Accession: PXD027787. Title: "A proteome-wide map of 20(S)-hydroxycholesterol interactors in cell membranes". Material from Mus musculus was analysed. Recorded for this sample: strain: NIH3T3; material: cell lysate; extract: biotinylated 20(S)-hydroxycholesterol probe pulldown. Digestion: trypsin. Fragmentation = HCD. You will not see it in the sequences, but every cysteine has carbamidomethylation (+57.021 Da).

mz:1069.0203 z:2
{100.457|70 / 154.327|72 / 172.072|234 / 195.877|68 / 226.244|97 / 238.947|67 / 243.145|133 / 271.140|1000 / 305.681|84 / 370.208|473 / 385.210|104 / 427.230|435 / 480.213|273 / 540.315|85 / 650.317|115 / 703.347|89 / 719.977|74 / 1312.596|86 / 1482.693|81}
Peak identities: b2 = 172.07; a3 = 243.15; b3 = 271.14; b4 = 370.21; internal-VGID = 385.21; b5 = 427.23; y4 = 480.21; b6 = 540.32; y6 = 650.32; y12 = 1312.60; y14 = 1482.69
Interpretation: [Carbamyl]-GAVVGIDLGTTNSCVAVM[Oxidation]EGK
Certainty: 40%
Close rivals: none close